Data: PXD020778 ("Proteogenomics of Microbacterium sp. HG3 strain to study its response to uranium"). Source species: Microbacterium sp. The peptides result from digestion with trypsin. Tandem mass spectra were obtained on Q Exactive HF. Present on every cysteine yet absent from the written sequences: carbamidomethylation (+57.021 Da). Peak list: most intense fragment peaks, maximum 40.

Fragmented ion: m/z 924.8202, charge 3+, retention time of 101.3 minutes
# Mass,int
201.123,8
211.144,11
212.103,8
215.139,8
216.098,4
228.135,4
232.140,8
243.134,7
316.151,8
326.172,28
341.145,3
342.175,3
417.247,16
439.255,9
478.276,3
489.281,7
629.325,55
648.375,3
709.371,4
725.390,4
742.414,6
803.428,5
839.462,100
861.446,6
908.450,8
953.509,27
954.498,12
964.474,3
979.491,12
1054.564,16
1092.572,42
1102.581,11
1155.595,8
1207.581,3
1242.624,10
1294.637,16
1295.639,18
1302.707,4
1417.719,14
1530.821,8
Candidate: SDLEGLGVHALPIDLSTTNPLPDLER - 0.50; else SDLEGLGVHALPIDLSTTNPLPDIER - 0.50
Leucine and isoleucine cannot be told apart here.
Observed mass: 2771.439 Da
What each peak is under the best match: y7 (839.462), y5 (629.325), b11 (1092.572), internal-PID (326.172), y8 (953.509), y9 (1054.564), y3 (417.247), b14 (1417.719), b10 (979.491), internal-LP (211.144), y11 (1242.624), internal-LPID (439.255), b9 (908.450), b3 (316.151), b15 (1530.821), internal-NP (212.103), internal-LE-CO (215.139), internal-LS (201.123), y10 (1155.595), internal-LE (243.134), y6 (742.414), internal-GLG (228.135), b13 (1302.707), b14^2+ (709.371), internal-TN (216.098), y6-NH3 (725.390)